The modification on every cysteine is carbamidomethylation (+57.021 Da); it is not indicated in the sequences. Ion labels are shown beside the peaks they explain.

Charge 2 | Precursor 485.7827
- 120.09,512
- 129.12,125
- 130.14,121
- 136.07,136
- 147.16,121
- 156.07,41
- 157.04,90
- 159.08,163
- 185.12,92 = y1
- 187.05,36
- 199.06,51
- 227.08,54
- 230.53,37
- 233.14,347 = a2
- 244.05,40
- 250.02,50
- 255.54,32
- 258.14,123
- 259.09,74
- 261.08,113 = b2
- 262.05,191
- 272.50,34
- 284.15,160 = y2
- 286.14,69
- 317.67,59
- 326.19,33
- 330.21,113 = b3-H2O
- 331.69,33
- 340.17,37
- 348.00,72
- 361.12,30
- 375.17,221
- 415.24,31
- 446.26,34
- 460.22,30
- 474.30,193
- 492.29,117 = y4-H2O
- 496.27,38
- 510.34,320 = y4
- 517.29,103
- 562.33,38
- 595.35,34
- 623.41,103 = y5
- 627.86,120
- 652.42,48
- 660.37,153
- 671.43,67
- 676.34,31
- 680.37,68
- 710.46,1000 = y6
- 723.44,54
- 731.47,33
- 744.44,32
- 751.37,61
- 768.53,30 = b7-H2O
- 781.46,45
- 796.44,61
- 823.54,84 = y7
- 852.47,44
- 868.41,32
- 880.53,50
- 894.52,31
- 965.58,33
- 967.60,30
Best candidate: FLSLPEVR(+10) (confidence 0.99)
PTMs: a heavy SILAC label on R8
Elemental formula: C39[13C]6H73N7[15N]4O12
Explained intensity: 38%
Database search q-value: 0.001
From protein: Probable serine carboxypeptidase CPVL (CPVL, Q9H3G5)
Protein positions: 332-339
Observed mass: 969.551 Da
Residues the ladder does not order: P5-E6

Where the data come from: Origin (species): Homo sapiens. Sample details: strain: HEK293 Flp-In T-REx; material: whole cell lysate; medium: SILAC DMEM high glucose with 10% dialyzed FBS; time: 72 h after siRNA transfection; silac mix: TRABD siRNA versus non-targeting siRNA. The peptides result from digestion with trypsin. These are HCD spectra acquired on Orbitrap Ascend. Low-resolution MS/MS; allow 0.5 m/z on fragment masses.